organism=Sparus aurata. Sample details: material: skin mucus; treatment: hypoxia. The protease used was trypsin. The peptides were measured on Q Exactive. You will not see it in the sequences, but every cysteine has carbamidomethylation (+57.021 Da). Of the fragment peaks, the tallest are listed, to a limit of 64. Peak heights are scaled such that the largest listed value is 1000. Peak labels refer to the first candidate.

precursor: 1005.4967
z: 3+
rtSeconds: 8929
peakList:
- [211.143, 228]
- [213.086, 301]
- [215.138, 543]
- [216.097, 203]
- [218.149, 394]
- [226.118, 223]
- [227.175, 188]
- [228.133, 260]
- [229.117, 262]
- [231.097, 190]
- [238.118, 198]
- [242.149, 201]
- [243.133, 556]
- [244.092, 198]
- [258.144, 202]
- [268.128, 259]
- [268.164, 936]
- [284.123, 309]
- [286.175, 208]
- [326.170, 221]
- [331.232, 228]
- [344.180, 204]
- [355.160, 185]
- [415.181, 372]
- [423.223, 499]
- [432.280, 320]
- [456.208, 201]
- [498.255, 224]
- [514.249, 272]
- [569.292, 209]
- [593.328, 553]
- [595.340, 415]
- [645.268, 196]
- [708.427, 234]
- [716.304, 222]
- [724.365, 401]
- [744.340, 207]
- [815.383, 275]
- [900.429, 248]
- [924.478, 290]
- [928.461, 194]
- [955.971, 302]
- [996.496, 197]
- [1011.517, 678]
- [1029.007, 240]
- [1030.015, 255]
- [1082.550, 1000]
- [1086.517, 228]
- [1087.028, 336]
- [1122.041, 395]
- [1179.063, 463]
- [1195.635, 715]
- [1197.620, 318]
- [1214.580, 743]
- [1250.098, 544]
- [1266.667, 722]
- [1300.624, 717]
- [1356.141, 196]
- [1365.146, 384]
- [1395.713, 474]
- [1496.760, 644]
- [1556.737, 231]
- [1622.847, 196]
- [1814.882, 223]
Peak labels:
y2+ +AK 218.15
y3+ +L 331.23
y4+ +T 432.28
y5+ +Y 595.34
y6+ +I 708.43
y17++ 1029.01
y18++ +D 1086.52
y19++ +A 1122.04
y20++ +N 1179.06
y21++ +A 1214.58
y22++ +A 1250.10
y23++ +T 1300.62
y24++ +E 1365.15
b3+ +ATL 286.18
y24-H2O++ 1356.14
b3-H2O+ 268.16
b5-H2O+ 498.26
b6-H2O+ 569.29
internal-TLE-H2O 326.17
internal-TLE 344.18
y18++ isotope 1087.03
Peptide matches: {"ATLETAANADCSLMDRDLMQVIYTLAK": 0.99}
PTMs: only the fixed ones
Intensity explained: 35%
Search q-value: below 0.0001
Protein: Leucine rich pentatricopeptide repeat containing (LRPPRC, A0A671YBL8)
Residues: 309-335
Protein's organism: Sparus aurata
Neutral mass: 3013.468 Da